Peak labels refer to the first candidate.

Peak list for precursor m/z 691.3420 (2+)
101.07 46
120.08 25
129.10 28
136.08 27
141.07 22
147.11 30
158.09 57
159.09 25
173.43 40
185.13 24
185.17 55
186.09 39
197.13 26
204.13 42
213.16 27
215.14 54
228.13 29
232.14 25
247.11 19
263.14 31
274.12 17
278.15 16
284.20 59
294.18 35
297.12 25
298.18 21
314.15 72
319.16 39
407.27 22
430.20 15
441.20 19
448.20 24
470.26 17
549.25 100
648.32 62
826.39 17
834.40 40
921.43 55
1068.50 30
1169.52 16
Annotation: 147.11 y1 | 278.15 y2 | 1169.52 y10 | 213.16 b2 | 129.10 y1-H2O | 185.17 a2 | 136.08 Y immonium
Possible sequences:
  LVGYNEEIADMK [90%]
Molecular formula: C60H96N14O21S; Monoisotopic mass: 1380.6595 Da; Error: +7.2 ppm; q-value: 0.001; Precursor neutral mass: 1380.669 Da

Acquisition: Sample species: Arabidopsis thaliana. Anti-FLAG affinity purification of Pol V from T87 cells, anion exchange, filter-aided urea/IAA processing, trypsin digestion; C18 nanoLC 60 min gradient, Q Exactive data-dependent top 10 HCD. Conditions of this sample: strain: T87 cell line; material: cultured cells; genotype: stably expressing 3xFLAG-10xHis-NRPE1 and GFP; extract: anti-FLAG affinity purified Pol V complex; medium: JPL3 medium. The peptides result from digestion with trypsin. Measured on Q Exactive (HCD).